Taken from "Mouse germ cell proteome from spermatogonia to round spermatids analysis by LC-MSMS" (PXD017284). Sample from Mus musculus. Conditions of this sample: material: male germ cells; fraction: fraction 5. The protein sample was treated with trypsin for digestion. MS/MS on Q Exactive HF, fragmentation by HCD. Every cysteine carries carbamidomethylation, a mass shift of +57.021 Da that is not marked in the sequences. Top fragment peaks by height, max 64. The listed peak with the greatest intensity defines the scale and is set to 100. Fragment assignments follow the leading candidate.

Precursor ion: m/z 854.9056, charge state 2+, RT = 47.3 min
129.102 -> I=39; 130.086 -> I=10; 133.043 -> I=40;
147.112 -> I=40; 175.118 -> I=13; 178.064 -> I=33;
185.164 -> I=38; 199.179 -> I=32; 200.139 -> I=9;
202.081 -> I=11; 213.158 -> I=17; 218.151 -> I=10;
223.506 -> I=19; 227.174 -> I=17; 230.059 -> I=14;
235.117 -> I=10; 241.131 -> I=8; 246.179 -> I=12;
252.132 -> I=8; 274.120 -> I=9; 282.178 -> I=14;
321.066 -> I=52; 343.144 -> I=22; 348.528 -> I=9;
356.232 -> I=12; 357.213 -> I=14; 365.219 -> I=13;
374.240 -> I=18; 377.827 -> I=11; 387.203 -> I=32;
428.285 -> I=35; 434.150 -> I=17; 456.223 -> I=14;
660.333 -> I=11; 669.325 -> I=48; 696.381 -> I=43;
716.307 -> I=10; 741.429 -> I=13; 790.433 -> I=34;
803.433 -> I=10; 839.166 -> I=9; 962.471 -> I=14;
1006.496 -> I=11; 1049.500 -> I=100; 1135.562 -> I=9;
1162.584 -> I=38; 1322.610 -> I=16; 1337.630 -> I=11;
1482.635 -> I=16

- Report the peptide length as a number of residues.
  14 residues long.

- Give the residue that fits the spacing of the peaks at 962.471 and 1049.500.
  The distance between the peaks is 87.029, which fits the residue mass of serine (S), 87.032.

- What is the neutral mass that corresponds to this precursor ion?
  A neutral mass of 1707.797 Da follows from (m/z − 1.00728) × 2.

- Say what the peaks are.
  {"y1": 147.112, "y2": 246.179, "y3": 374.240, "y8": 962.471, "y9": 1049.500, "y10": 1162.584, "y11": 1322.610, "y12": 1482.635, "b2": 227.174, "b3": 387.203, "y1-18": 129.102, "y1-17": 130.086, "y3-17": 357.213, "a2": 199.179, "internal-LCC": 434.150, "C(cam) immonium": 133.043}

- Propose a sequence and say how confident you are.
  ILCCISCNSNIQVK
How sure: 99%

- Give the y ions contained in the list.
  y1, y2, y3, y8, y9, y10, y11 and y12.